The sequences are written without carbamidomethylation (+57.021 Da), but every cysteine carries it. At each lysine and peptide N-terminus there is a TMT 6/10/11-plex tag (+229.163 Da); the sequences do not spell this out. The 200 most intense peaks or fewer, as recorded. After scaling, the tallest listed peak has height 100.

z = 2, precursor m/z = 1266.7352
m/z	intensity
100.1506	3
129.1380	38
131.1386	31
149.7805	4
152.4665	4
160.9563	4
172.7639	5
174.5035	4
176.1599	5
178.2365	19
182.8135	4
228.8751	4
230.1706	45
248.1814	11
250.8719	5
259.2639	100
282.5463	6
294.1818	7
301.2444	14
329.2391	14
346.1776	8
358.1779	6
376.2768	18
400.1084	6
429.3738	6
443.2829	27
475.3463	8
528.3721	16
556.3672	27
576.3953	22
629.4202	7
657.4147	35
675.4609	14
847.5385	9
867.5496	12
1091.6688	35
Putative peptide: VNLTPIM(+15.99)IEGQPFTAVTVK
Probability correct: 99%
Modified residues: oxidation on M7
Formula: C110[13C]8H196N24[15N]2O32S
Monoisotopic mass: 2531.4439 Da
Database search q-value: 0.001
What each peak is: y1 +K (376.2768), y2 +V (475.3463), y3 +T (576.3953), y4 +V (675.4609), y8 (1091.6688), b1 +V (329.2391), b2 +N (443.2829), b3 +L (556.3672), b4 +T (657.4147), b6 +PI (867.5496), a1 (301.2444), a3 (528.3721), a4 (629.4202), int. PFT (346.1776), int. PIM(+15.99) (358.1779), cleaved tag (230.1706), tag reporter (129.1380), tag reporter (131.1386)

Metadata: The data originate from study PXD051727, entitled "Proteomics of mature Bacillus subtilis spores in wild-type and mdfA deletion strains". The sample was sourced from Bacillus subtilis PY79. Sample conditions: strain: PY79; material: mature spores; extract: high pH reversed-phase peptide fraction; fraction: 7. Cleavage enzyme: trypsin. Source instrument: Orbitrap Fusion.